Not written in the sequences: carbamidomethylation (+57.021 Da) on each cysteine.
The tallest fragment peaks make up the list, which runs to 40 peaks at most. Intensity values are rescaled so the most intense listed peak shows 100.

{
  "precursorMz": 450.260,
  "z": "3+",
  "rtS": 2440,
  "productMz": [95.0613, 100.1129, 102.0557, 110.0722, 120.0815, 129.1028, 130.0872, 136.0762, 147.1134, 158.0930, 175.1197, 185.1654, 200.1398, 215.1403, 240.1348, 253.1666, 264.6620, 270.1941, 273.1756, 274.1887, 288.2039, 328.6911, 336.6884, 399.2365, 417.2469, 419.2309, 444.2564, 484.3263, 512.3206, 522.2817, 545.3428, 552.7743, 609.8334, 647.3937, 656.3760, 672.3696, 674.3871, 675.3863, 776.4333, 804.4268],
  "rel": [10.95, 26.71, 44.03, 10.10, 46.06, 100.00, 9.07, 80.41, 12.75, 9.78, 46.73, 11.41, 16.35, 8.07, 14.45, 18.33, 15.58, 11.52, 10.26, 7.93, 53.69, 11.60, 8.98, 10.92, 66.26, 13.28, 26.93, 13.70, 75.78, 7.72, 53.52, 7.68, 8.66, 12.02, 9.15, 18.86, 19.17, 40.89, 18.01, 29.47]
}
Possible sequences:
* IRLEYEKELR | 99%
Modified residues: none | Cleavages seen: 7 of 9 | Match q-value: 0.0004 | Taxon: Mus musculus | Observed mass: 1347.758 Da
Peak identities: 102.0557 E immonium, 136.0762 Y immonium, 158.0930 y1-NH3, 175.1197 y1, 253.1666 b2-NH3, 264.6620 y4-NH3 2+, 270.1941 b2, 273.1756 y4 2+, 288.2039 y2, 328.6911 y5-H2O 2+, 399.2365 y3-H2O, 417.2469 y3, 419.2309 y6 2+, 444.2564 p-H2O 3+, 484.3263 a4, 512.3206 b4, 522.2817 b8-H2O 2+, 545.3428 y4, 609.8334 y9-NH3 2+, 647.3937 a5, 656.3760 y5-H2O, 674.3871 y5, 675.3863 b5, 776.4333 a6, 804.4268 b6

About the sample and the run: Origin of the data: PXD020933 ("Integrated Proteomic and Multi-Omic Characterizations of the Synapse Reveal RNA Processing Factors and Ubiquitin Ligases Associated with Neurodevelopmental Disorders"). Species in the dataset: Homo sapiens and Mus musculus. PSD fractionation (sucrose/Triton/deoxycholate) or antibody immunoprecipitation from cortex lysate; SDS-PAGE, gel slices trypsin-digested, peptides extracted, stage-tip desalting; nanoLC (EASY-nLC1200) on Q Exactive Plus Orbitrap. Sample conditions: material: cortex; genotype: wild type; treatment: immunoprecipitation with anti-CUL3; time: adult; extract: immunoprecipitate. The proteins were cleaved with trypsin. The method of fragmentation was HCD.